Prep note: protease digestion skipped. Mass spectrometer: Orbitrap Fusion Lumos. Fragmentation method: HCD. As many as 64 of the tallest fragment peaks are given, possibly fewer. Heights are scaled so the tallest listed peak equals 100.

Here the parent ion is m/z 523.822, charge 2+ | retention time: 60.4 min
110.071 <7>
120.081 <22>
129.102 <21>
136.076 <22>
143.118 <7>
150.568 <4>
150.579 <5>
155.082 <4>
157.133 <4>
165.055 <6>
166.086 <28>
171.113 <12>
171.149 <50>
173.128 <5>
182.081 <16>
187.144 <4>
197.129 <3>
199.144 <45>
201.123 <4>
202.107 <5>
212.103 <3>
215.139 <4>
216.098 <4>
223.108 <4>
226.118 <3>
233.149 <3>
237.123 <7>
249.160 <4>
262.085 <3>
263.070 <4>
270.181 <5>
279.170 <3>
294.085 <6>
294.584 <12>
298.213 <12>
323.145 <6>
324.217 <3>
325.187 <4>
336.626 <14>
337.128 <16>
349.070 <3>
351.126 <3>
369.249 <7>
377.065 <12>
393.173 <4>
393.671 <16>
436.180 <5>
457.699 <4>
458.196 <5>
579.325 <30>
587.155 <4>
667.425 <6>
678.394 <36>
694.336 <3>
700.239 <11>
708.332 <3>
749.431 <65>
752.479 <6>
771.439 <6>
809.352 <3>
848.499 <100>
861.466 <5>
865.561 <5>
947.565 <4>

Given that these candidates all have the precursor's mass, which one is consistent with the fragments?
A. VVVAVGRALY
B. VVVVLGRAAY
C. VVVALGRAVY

Option: A; peptide: VVVAVGRALY. The counts of b and y ions that match are 11 for A, 7 for B and 9 for C.

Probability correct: 99%
Annotation: Imm-Y 136.08, internal VA-CO 143.12, internal VA 171.11, a2 171.15, y1 182.08, b2 199.14, internal VVA 270.18, b3 298.21, b4 369.25, y5 579.33, y6 678.39, y7 749.43, b8 752.48, y8 848.50, b9 865.56, y9 947.57